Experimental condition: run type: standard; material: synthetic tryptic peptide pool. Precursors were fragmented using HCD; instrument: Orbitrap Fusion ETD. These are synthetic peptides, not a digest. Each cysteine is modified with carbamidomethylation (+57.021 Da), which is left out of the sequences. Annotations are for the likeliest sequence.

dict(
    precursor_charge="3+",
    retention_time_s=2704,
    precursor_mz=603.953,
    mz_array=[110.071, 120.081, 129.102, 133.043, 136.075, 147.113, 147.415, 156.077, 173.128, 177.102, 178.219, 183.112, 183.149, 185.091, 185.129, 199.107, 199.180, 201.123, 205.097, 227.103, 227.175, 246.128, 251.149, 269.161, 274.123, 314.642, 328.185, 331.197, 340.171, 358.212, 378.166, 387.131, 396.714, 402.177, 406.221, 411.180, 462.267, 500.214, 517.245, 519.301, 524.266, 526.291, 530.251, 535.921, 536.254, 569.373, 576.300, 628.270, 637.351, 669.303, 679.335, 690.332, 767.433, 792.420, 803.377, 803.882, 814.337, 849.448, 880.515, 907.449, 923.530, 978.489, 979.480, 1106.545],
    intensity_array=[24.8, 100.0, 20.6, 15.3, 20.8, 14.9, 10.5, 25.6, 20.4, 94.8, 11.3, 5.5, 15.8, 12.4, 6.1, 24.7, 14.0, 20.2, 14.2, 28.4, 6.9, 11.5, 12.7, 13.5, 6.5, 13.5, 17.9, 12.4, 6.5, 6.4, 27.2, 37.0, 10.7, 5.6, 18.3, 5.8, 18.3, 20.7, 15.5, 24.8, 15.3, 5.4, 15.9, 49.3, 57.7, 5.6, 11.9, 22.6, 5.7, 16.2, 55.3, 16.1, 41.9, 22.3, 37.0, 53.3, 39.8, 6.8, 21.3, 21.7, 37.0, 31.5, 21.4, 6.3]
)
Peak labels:
y1 +H 156.077
y2 +L 269.161
y3 +H 406.221
y4 +L 519.301
y5 +C 679.335
y5++ 340.171
y6 +I 792.420
y6++ 396.714
y7 +D 907.449
y8 +A 978.489
y9 +Q 1106.545
y11++ +CL 690.332
y13++ +PE 803.377
y13+++ 535.921
b2 +GF 205.097
y2-H2O 251.149
a2 177.102
internal-PEC 387.131
internal-CLQ 402.177
internal-CLH 411.180
internal-PECL 500.214
internal-ICLH 524.266
internal-PECLQ 628.270
imm H 110.071
imm F 120.081
imm C(cam) 133.043
y13+++ iso1 536.254
y13++ iso1 803.882
y8 iso1 979.480
Likeliest peptide: GFPECLQADICLHLH (confidence 0.99)
Formula: C79H120N22O23S2
Calculated mass: 1808.8338 Da
Bond coverage: 11 of 14
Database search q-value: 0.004
Neutral mass: 1808.837 Da
Cleavage: one end was not made by the enzyme
Residues the ladder does not order: G1-F2, P3-E4, C5-L6